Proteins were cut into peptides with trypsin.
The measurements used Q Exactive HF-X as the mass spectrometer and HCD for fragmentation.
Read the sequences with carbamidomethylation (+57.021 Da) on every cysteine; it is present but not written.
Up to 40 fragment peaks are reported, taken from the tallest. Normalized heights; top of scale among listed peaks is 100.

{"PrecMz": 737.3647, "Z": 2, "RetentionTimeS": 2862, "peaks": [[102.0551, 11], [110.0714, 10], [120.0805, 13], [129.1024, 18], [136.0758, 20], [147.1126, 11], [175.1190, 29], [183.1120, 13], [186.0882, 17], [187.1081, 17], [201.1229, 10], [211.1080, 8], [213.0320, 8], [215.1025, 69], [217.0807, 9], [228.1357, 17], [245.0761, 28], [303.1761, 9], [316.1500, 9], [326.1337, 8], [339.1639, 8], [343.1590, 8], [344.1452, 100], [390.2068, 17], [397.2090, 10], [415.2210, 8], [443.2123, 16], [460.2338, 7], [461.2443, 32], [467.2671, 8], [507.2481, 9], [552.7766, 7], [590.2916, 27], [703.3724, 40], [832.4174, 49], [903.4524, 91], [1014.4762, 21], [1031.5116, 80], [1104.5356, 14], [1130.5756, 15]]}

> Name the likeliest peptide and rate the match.
1. VDEVQAELEASQR 99%

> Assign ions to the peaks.
- immonium E, 102.0551
- y1, 175.1190
- a2, 187.1081
- b2, 215.1025
- internal-DE-CO, 217.0807
- internal-VQ, 228.1357
- internal-DE, 245.0761
- y2, 303.1761
- a3, 316.1500
- b3-H2O, 326.1337
- b3, 344.1452
- y3, 390.2068
- a4, 415.2210
- b4, 443.2123
- y4, 461.2443
- y9-H2O++, 507.2481
- y5, 590.2916
- y6, 703.3724
- y7, 832.4174
- y8, 903.4524
- y9-NH3, 1014.4762
- y9, 1031.5116
- y10, 1130.5756